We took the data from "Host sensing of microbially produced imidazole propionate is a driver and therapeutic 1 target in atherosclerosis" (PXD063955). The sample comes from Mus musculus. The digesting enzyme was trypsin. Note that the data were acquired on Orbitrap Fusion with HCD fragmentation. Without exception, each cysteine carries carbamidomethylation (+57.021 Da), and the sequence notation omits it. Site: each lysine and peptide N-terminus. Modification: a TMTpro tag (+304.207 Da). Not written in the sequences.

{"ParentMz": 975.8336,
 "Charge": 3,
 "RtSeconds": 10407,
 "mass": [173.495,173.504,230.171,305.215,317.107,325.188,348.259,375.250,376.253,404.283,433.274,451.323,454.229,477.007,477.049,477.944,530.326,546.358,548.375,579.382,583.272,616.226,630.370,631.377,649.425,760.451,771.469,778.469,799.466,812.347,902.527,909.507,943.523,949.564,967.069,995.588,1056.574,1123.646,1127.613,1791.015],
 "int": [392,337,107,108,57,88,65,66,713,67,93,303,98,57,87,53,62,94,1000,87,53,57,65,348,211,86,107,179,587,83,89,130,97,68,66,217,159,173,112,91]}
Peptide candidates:
1) APGTPAPVQEENDSTAFMETPK | 0.99
Molecular formula: C115[13C]14H203N27[15N]4O43S; Monoisotopic mass: 2924.4723 Da; Matched intensity: 69%; Cleavages seen: 13 of 21; From protein: Proliferation marker protein Ki-67 (Mki67, E9PVX6); Order taken from the database: P2-G3, P5-A6, P7-V8, E10-T15
Annotation: y2 at 548.375, b1 at 376.253, b6 at 799.466, b4 at 631.377, y1 at 451.323, b8 at 995.588, y3 at 649.425, y4 at 778.469, b9 at 1123.646, y6 at 1056.574, y5 at 909.507, y7 at 1127.613, intact tag at 305.215, a6 at 771.469, int(PVQE) at 454.229, int(PVQ) at 325.188, y4-18 at 760.451, a1 at 348.259, b3 at 530.326, int(PVQEE) at 583.272